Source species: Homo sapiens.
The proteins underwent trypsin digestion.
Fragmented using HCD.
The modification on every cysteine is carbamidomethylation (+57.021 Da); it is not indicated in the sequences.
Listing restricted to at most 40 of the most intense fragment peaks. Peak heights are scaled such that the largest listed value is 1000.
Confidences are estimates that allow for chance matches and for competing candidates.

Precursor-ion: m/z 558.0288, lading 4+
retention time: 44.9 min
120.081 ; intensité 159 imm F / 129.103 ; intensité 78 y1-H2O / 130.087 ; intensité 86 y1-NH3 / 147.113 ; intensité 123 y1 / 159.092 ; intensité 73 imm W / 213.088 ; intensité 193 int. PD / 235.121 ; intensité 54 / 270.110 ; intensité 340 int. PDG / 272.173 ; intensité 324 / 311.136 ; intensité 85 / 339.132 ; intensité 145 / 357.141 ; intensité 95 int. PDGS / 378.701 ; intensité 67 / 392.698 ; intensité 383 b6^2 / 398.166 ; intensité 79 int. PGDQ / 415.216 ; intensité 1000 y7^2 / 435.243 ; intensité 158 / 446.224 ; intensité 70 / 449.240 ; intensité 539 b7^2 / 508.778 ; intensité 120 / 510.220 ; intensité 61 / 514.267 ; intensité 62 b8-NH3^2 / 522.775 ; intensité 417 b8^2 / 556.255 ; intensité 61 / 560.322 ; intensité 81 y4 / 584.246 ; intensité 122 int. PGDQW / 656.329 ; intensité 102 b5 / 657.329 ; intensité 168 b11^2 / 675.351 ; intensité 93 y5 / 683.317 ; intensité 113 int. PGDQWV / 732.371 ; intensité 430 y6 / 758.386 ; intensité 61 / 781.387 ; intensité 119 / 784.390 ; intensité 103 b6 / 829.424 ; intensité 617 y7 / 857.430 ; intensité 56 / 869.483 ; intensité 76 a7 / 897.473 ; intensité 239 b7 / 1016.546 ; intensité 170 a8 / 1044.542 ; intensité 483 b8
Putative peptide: FRHSQQLFPDGSPGDQWVK [99%]
Modifications: none
Elemental formula: C101H145N29O29
Calculated mass: 2228.0763 Da
Precursor mass error: +4.4 ppm
Intensity explained: 82%
Bonds covered: 10 of 18
Protein: m7GpppN-mRNA hydrolase (DCP2, Q8IU60)
Residues: 273-291
Precursor neutral mass: 2228.086 Da
Order not shown by the fragments: F1-Q5, P9-G11, Q16-V18